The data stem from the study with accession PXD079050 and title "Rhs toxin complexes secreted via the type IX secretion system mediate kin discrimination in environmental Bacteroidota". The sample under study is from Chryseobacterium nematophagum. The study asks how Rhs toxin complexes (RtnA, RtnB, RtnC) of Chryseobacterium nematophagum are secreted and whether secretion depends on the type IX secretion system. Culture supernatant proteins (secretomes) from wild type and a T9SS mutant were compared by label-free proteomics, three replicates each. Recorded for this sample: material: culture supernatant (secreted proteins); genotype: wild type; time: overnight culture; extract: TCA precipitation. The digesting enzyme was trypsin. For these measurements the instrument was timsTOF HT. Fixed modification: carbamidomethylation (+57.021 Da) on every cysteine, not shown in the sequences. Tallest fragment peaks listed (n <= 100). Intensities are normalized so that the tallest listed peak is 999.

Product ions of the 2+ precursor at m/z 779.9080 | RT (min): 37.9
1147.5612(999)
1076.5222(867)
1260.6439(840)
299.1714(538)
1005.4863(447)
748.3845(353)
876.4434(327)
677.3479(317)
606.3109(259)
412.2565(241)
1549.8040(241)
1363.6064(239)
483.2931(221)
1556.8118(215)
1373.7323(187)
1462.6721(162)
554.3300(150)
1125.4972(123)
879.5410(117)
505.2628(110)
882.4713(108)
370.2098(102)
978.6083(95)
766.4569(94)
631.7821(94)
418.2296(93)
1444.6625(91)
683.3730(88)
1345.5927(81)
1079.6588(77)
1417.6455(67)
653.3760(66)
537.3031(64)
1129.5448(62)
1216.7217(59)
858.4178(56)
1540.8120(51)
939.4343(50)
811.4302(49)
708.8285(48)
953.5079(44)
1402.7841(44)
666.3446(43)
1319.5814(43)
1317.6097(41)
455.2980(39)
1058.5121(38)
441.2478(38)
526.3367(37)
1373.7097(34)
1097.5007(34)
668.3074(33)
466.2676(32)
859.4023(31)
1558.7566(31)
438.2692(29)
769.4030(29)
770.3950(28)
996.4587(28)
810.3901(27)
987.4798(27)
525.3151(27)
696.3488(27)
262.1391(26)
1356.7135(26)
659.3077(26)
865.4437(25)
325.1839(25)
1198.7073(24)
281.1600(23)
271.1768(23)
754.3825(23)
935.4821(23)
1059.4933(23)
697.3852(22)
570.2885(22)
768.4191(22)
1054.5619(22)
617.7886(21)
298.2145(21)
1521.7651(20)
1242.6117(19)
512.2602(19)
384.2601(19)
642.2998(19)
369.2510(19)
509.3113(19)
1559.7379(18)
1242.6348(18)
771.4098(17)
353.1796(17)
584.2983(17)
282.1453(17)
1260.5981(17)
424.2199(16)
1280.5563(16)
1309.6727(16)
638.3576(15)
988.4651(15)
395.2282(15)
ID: NAILAAEQAATSGVDK
How sure: 99%
Modifications: none
Elemental formula: C65H111N19O25
Bond coverage: 12 of 15
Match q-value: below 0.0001
Residues the ladder does not order: N1-A2, G13-V14, D15-K16
Peak assignments: y2+ at 262.1391, y4+ at 418.2296, y5+ at 505.2628, y6+ at 606.3109, y7+ at 677.3479, y8+ at 748.3845, y9+ at 876.4434, y10+ at 1005.4863, y11+ at 1076.5222, y12+ at 1147.5612, y13+ at 1260.6439, y14+ at 1373.7323, b3+ at 299.1714, b4+ at 412.2565, b5+ at 483.2931, b6+ at 554.3300, b7+ at 683.3730, b8+ at 811.4302, b9+ at 882.4713, b10+ at 953.5079, b11+ at 1054.5619, y10-H2O+ at 987.4798, y10-NH3+ at 988.4651, y11-H2O+ at 1058.5121, y11-NH3+ at 1059.4933, y12-H2O+ at 1129.5448, y13-H2O+ at 1242.6348, y14-NH3+ at 1356.7135, b3-H2O+ at 281.1600, b3-NH3+ at 282.1453, b4-NH3+ at 395.2282, b5-NH3+ at 466.2676, b6-NH3+ at 537.3031, b7-NH3+ at 666.3446, b9-NH3+ at 865.4437, a3+ at 271.1768, a4+ at 384.2601, a5+ at 455.2980, a6+ at 526.3367, int. AIL at 298.2145, int. AILA at 369.2510